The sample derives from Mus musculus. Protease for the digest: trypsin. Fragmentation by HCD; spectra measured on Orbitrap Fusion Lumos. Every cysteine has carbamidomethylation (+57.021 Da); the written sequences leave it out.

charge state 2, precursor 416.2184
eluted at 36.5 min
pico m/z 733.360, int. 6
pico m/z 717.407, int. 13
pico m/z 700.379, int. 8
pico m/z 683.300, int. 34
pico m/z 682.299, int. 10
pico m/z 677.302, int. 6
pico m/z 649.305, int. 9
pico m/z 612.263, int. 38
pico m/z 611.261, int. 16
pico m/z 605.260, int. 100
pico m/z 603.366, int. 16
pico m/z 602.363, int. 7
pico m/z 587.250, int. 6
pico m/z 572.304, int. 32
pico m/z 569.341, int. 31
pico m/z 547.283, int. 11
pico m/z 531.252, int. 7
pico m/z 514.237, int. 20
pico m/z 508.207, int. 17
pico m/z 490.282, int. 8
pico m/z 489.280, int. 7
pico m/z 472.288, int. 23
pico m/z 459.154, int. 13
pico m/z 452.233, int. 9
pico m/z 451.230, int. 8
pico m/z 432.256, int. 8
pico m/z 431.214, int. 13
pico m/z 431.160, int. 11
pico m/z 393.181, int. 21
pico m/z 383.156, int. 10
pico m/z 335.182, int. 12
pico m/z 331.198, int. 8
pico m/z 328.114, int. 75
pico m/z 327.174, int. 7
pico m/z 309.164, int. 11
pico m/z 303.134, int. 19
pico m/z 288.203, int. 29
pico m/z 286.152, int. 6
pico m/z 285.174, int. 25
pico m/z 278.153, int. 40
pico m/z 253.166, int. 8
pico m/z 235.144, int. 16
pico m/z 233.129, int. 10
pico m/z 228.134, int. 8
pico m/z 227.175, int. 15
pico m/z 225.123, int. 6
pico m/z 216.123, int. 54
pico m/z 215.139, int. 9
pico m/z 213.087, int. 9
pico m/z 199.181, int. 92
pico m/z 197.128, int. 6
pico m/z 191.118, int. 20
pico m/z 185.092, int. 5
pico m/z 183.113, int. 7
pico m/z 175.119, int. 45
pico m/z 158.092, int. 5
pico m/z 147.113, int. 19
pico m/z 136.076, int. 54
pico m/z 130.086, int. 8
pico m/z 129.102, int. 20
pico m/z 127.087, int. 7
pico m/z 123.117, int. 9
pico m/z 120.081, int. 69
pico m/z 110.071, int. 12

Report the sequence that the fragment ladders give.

In neutral form, the 2+ precursor at m/z 416.2184 has a mass of 830.422 Da.

y series, C-terminal residue first, counted from water plus a proton (19.018):
y1 147.113: +128.095 = K
y2 278.153: +131.040 = M
y3 393.181: +115.028 = D
y4 508.207: +115.026 = D
y5 605.260: +97.053 = P
Taking the last y ion from MH+ leaves 226.17 = a mass that would fit L/I + L/I

What the steps support is [226.17]PDDMK; they leave the rest open.

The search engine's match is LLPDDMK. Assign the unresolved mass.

- LL: calculated 226.168, observed 226.17
Whole peptide: calculated 830.421 Da, measured 830.422.

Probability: 0.99
Assignments:
ion	m/z
y(1)	147.113
y(2)	278.153
y(3)	393.181
y(4)	508.207
y(5)	605.260
y(5)++	303.134
b(2)	227.175
y(1)-H2O	129.102
y(1)-NH3	130.086
y(5)-H2O	587.250
a(2)	199.181
internal PDD	328.114
internal PDDM	459.154